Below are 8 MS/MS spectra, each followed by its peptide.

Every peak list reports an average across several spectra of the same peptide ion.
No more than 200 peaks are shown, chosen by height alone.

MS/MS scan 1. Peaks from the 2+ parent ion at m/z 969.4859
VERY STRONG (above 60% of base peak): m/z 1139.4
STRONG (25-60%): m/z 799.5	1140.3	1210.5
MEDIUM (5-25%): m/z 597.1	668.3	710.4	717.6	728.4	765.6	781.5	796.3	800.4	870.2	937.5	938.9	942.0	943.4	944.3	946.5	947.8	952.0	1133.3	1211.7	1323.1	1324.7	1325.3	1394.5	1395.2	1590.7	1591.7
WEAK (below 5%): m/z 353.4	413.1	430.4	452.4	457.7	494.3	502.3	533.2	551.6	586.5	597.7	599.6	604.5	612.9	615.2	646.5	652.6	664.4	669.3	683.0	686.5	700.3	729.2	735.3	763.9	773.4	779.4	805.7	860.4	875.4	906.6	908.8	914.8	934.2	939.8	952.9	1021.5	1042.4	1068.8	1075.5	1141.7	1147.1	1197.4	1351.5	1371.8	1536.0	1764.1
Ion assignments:
773.4: y6
943.4: y8
1042.4: y9
1139.4: y10
1210.5: y11
1394.5: y13
1590.7: y15
796.3: y15^2+
615.2: b6
728.4: b7
799.5: b8
597.1: b6-H2O
710.4: b7-H2O
781.5: b8-H2O
700.3: a7
800.4: b8 13C
944.3: y8 13C
1140.3: y10 13C
1211.7: y11 13C
1591.7: y15 13C
Possible peptides:
1. LSM[Oxidation]PVALAPVGLC[Carbamidomethyl]GM[Oxidation]YAR (confidence 99%)
Explained intensity: 58%; Organism: Escherichia coli

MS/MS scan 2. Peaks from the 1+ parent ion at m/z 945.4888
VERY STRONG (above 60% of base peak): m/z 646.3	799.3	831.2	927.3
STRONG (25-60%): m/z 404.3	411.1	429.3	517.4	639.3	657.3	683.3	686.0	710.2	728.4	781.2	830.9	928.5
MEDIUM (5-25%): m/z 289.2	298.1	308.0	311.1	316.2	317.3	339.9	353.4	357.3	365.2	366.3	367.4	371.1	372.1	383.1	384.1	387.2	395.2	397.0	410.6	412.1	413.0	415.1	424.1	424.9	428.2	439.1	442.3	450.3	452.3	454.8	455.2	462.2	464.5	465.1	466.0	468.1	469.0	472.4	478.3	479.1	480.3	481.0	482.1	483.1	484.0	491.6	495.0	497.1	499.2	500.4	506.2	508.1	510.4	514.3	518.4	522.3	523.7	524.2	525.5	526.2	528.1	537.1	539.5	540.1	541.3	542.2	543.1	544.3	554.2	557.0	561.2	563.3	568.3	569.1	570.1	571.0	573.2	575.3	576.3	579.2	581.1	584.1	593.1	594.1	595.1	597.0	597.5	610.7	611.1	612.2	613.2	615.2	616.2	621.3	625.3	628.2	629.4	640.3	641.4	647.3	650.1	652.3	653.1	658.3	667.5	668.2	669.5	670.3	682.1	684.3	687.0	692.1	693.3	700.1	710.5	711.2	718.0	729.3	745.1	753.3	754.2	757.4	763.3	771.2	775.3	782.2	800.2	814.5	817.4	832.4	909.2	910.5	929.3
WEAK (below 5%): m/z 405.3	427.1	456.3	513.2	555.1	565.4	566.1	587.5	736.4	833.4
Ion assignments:
289.2: y3
404.3: y4
517.4: y5
646.3: y6
429.3: b4
657.3: b6
728.4: b7
799.3: b8
411.1: b4-H2O
524.2: b5-H2O
639.3: b6-H2O
710.2: b7-H2O
781.2: b8-H2O
405.3: y4 13C
412.1: b4-H2O 13C
518.4: y5 13C
640.3: b6-H2O 13C
647.3: y6 13C
658.3: b6 13C
729.3: b7 13C
782.2: b8-H2O 13C
800.2: b8 13C
Possible peptides:
1. LGEELDAAK (confidence 99%)
Explained intensity: 29%; Organism: Escherichia coli

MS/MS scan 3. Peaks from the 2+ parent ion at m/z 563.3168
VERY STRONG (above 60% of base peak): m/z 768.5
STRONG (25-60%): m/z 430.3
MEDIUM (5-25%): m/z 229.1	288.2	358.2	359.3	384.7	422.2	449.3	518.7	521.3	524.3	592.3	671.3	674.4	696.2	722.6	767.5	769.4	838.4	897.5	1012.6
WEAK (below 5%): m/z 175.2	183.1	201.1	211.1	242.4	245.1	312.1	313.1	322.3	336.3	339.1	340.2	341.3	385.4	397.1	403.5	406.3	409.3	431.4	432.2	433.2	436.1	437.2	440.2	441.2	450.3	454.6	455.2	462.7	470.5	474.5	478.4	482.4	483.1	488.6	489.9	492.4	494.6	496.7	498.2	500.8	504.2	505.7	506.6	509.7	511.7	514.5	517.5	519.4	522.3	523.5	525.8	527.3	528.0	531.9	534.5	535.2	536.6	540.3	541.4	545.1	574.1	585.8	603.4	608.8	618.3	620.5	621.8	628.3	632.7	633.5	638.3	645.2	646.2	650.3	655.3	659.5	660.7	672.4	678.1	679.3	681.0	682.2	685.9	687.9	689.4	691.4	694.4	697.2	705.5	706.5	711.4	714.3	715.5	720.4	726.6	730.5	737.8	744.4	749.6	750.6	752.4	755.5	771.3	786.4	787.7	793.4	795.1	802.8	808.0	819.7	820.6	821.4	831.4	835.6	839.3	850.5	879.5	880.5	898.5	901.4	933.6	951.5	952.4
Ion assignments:
175.2: y1
288.2: y2
359.3: y3
430.3: y4
671.3: y6
768.5: y7
384.7: y7^2+
897.5: y8
449.3: y8^2+
1012.6: y9
229.1: b2
358.2: b3
767.5: b7
838.4: b8
951.5: b9
879.5: y8-H2O
933.6: b9-H2O
201.1: a2
431.4: y4 13C
672.4: y6 13C
769.4: y7 13C
839.3: b8 13C
898.5: y8 13C
952.4: b9 13C
Possible peptides:
1. LDEPLQAALR (confidence 99%)
Explained intensity: 50%; Organism: Escherichia coli

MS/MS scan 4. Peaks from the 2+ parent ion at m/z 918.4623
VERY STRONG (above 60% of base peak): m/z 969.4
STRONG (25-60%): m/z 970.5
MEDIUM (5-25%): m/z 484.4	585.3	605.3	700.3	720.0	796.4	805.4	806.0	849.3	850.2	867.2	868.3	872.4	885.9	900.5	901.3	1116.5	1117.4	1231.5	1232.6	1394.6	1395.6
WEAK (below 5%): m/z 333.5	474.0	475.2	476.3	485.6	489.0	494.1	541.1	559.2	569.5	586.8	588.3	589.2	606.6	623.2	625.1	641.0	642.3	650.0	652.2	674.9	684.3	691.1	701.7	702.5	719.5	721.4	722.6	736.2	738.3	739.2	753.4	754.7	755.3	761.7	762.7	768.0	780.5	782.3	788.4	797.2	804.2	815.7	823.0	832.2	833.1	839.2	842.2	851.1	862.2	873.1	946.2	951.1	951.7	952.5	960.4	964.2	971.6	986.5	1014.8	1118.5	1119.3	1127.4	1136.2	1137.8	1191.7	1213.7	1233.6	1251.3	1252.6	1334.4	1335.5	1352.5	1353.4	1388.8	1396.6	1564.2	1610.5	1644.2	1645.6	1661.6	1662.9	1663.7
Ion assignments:
484.4: y4
585.3: y5
700.3: y6
872.4: y8
969.4: y9
1116.5: y10
1231.5: y11
1394.6: y12
805.4: y14^2+
605.3: b5
867.2: b7
1352.5: b12
1661.6: b15
588.3: b5-NH3
849.3: b7-H2O
868.3: b7 13C
970.5: y9 13C
1117.4: y10 13C
1232.6: y11 13C
1353.4: b12 13C
1395.6: y12 13C
Possible peptides:
1. LLSQYDFPGDDTPIVR (confidence 99%)
Explained intensity: 60%

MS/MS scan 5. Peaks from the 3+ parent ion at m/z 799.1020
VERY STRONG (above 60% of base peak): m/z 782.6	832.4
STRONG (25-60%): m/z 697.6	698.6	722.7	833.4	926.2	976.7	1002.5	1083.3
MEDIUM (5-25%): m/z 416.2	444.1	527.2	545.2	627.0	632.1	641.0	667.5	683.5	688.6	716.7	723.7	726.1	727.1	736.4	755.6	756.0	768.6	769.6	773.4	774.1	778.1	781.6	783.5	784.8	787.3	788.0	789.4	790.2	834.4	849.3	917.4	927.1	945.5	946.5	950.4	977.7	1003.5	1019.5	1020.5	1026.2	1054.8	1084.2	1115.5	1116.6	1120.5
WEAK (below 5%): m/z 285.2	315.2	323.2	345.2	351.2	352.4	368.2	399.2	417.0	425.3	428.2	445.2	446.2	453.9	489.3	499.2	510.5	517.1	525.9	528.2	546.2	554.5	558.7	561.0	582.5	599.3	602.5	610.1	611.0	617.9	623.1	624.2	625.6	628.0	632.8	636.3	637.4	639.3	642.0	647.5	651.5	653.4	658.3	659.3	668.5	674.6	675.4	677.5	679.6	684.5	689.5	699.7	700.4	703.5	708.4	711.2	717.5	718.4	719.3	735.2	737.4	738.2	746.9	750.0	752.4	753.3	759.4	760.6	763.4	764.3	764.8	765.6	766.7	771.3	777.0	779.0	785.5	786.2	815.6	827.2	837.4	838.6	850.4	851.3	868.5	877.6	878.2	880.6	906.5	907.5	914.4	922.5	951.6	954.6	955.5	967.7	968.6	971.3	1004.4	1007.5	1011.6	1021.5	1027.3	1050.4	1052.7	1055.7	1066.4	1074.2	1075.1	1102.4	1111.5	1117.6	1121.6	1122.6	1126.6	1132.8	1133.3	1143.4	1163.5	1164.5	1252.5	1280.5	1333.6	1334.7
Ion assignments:
636.3: y5
832.4: y7
945.5: y8
1002.5: y9
1115.5: y10
627.0: y11^2+
784.8: y15^2+
849.3: y16^2+
926.2: y18^2+
976.7: y19^2+
1083.3: y22^2+
722.7: y22^3+
755.6: y23^3+
345.2: b4
444.1: b5
545.2: b6
1280.5: b14
641.0: b14^2+
697.6: b15^2+
726.1: b16^2+
782.6: b17^2+
773.4: b17-H2O^2+
445.2: b5 13C
546.2: b6 13C
637.4: y5 13C
833.4: y7 13C
946.5: y8 13C
1003.5: y9 13C
1116.6: y10 13C
Possible peptides:
1. MVGGVTPGKGGTTHLGLPVFNTVR (confidence 99%)
Explained intensity: 53%; Organism: Escherichia coli

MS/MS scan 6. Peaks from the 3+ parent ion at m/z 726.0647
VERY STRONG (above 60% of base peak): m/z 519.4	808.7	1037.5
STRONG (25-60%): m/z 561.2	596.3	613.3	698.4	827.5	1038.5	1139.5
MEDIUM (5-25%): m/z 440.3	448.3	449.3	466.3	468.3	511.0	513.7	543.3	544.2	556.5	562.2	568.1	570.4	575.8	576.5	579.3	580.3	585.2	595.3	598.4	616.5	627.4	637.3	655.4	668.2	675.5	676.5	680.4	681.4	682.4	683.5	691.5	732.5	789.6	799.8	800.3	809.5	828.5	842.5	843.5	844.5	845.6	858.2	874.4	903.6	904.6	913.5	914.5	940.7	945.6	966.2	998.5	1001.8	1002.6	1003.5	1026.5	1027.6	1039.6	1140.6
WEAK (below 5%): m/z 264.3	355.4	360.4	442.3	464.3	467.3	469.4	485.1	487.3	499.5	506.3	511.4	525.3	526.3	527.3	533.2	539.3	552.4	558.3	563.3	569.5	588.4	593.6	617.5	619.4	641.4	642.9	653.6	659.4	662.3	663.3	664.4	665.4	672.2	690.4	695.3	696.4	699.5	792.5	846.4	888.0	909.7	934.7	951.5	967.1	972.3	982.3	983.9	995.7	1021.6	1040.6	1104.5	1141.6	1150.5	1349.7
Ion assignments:
487.3: y4
827.5: y7
1037.5: y9
519.4: y9^2+
808.7: y15^2+
561.2: b5
842.5: b8
913.5: b9
1026.5: b10
513.7: b10^2+
1139.5: b11
570.4: b11^2+
1349.7: b13
1001.8: b19^2+
598.4: y5-H2O
543.3: b5-H2O
562.2: b5 13C
828.5: y7 13C
843.5: b8 13C
914.5: b9 13C
1027.6: b10 13C
1038.5: y9 13C
1140.6: b11 13C
Possible peptides:
1. MTTQVPPSALLPLNPEQLAR (confidence 99%)
Explained intensity: 46%; Organism: Escherichia coli

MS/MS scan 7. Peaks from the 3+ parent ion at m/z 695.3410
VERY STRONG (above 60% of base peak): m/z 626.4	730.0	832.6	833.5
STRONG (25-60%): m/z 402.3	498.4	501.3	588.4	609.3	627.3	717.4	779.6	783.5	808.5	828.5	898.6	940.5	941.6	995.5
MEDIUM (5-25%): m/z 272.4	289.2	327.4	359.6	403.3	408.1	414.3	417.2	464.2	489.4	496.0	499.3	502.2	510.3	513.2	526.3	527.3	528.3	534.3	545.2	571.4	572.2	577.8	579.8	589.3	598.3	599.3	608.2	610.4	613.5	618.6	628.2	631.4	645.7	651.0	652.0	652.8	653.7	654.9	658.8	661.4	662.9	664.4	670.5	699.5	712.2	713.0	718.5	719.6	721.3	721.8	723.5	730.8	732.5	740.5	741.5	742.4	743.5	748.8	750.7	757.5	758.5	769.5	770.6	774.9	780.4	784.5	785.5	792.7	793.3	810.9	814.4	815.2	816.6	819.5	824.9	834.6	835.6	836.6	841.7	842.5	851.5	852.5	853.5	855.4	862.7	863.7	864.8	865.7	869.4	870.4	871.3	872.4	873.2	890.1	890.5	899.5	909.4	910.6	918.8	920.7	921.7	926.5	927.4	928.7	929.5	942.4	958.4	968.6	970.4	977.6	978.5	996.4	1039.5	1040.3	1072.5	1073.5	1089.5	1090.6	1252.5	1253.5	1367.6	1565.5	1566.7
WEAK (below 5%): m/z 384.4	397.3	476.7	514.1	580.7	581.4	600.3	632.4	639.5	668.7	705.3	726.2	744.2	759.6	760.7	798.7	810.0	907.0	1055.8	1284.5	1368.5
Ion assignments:
289.2: y2
402.3: y3
501.3: y4
588.4: y5
717.4: y6
832.6: y7
995.5: y8
498.4: y8^2+
579.8: y9^2+
730.0: y12^2+
779.6: y13^2+
414.3: b3
527.3: b4
626.4: b5
740.5: b6
869.4: b7
926.5: b8
1089.5: b9
1367.6: b11
748.8: b12^2+
898.6: b15^2+
814.4: y7-H2O
510.3: b4-NH3
851.5: b7-H2O
783.5: b13-H2O^2+
403.3: y3 13C
502.2: y4 13C
528.3: b4 13C
589.3: y5 13C
627.3: b5 13C
718.5: y6 13C
741.5: b6 13C
870.4: b7 13C
927.4: b8 13C
996.4: y8 13C
1090.6: b9 13C
1368.5: b11 13C
Possible peptides:
1. LNWLVNEGYYDESVLNR (confidence 99%)
Explained intensity: 42%; Organism: Escherichia coli

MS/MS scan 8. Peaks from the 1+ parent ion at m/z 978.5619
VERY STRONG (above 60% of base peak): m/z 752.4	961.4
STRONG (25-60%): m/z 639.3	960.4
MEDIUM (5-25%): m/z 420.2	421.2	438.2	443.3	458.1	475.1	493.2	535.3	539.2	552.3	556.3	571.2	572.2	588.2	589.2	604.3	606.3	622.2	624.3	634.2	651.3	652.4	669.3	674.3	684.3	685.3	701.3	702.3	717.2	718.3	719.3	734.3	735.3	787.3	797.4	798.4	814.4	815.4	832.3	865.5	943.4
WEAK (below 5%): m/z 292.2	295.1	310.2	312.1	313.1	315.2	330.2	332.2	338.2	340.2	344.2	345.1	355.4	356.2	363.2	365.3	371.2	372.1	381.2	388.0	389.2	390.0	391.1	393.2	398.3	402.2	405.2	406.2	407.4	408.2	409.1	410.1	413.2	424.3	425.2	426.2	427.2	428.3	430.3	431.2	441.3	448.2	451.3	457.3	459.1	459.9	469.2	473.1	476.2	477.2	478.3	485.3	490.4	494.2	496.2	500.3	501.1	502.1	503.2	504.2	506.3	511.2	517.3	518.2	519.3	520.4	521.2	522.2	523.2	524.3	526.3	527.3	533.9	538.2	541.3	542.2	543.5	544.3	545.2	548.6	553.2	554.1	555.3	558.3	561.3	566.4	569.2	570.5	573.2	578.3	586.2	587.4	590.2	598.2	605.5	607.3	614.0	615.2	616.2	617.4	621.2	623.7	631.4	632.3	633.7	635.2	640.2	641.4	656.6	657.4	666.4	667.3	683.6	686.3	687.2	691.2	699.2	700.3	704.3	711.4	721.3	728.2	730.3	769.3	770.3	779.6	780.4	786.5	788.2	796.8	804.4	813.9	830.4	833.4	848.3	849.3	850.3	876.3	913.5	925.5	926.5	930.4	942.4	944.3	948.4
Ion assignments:
552.3: y4
639.3: y5
752.4: y6
669.3: b6
832.3: b7
420.2: y3-H2O
421.2: y3-NH3
814.4: b7-H2O
960.4: p-H2O
553.2: y4 13C
640.2: y5 13C
833.4: b7 13C
Possible peptides:
1. LILSNQYK (confidence 99%)
Explained intensity: 25%; Organism: Escherichia coli

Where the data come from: The sample was obtained from Escherichia coli. Tandem mass spectra were obtained by CID. Fragment tolerance: 0.5 m/z.